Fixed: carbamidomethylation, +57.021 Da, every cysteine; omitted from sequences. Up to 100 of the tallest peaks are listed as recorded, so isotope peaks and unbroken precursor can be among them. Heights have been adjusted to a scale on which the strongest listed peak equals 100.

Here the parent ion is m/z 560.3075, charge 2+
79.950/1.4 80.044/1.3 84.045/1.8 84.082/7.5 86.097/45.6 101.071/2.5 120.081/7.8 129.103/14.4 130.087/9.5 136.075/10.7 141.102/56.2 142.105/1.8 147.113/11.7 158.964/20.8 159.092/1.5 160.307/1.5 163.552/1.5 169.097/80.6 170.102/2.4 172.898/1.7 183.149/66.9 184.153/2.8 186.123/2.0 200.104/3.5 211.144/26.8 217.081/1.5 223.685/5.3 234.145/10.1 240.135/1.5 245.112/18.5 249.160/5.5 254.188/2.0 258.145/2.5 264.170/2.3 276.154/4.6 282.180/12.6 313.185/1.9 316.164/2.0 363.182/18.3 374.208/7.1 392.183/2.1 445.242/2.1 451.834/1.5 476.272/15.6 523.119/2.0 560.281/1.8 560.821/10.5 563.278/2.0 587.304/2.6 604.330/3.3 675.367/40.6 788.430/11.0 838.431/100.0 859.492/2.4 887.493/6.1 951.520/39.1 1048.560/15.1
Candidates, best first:
#1 APIYAQLSEK	99%
Mods: none; Error: +2.9 ppm; Explained intensity: 84%; Cleavages seen: 9 of 9; Protein: Thioredoxin domain-containing protein (BJF96_g6890, A0A2J8CVA9); Residues: 51-60; Taxon: Verticillium dahliae; Neutral mass: 1118.600 Da
Interpreted peaks: 84.045 -> imm E-H2O; 84.082 -> imm K-NH3; 86.097 -> imm L/I; 101.071 -> imm Q; 129.103 -> y1-H2O; 130.087 -> y1-NH3; 136.075 -> imm Y; 141.102 -> a2; 142.105 -> a2 isotope; 147.113 -> y1; 169.097 -> b2; 170.102 -> b2 isotope; 183.149 -> internal-PI-CO; 184.153 -> internal-PI-CO isotope; 200.104 -> internal-AQ; 211.144 -> internal-PI; 217.081 -> internal-SE; 254.188 -> a3; 258.145 -> y2-H2O; 264.170 -> b3-H2O; 276.154 -> y2; 282.180 -> b3; 313.185 -> internal-AQL; 363.182 -> y3; 374.208 -> internal-PIY; 445.242 -> b4; 476.272 -> y4; 587.304 -> y5-NH3; 604.330 -> y5; 675.367 -> y6; 838.431 -> y7; 951.520 -> y8; 1048.560 -> y9

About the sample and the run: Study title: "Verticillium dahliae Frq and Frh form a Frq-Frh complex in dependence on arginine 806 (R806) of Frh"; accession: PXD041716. This sample is of Verticillium dahliae JR2 origin. Experimental condition: strain: JR2; material: mycelium; medium: simulated xylem medium; time: 2 days; extract: GFP pull-down eluate. Digestion enzyme: trypsin. Run on Q Exactive HF. Peaks come from MaxQuant's processed lists, in which most multiply charged fragments are given as 1+.